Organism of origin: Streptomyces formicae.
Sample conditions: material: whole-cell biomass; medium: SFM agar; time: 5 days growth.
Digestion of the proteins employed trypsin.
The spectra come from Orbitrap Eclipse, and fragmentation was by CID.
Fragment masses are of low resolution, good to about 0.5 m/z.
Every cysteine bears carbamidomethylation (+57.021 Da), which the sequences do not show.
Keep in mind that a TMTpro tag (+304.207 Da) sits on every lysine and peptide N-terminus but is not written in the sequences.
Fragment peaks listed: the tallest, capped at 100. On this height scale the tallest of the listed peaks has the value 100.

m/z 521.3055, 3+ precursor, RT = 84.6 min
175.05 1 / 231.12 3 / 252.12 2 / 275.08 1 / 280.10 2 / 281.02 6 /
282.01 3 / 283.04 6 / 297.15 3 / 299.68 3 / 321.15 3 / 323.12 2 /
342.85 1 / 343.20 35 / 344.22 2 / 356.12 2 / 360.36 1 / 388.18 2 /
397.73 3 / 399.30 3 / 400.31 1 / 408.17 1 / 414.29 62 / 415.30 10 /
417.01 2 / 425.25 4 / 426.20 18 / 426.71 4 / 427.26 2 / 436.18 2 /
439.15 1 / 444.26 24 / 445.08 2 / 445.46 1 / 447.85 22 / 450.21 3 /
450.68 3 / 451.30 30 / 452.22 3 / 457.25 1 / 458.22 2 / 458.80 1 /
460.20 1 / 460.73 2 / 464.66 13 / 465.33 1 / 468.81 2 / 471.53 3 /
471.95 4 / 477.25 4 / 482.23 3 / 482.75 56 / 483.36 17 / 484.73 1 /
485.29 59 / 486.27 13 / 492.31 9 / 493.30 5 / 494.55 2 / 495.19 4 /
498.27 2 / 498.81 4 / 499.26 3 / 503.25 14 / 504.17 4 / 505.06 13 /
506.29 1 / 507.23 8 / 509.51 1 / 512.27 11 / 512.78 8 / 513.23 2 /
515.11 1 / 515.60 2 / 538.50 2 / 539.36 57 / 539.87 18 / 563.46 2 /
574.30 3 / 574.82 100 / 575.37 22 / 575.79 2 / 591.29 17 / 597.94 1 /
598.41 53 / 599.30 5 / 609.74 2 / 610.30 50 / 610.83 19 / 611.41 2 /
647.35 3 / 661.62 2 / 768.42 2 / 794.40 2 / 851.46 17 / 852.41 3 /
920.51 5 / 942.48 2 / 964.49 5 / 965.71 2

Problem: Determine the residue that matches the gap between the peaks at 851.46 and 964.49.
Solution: Between the peaks lies a gap of 113.03, matching leucine or isoleucine (L/I), for which the residue mass is 113.08.

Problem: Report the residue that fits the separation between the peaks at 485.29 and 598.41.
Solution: It works out to 113.12, which fits leucine or isoleucine (L/I) (residue mass 113.08).

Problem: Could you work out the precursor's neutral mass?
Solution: 1560.895 Da, from (m/z − 1.00728) × 3.

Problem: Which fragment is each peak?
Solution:
ion	m/z
y3	343.20
y4	414.29
y5	485.29
y6	598.41
y6²⁺	299.68
b4	647.35
b6	851.46
b6²⁺	426.20
b7	964.49
b7²⁺	482.75
b8²⁺	539.36
b9²⁺	574.82
b10²⁺	610.30
y4 M+1	415.30
y5 M+1	486.27
y6 M+1	599.30
b6 M+1	852.41

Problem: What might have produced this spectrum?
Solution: AAEAFGLLAAPAR
How sure: 0.99

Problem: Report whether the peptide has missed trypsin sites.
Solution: No missed sites.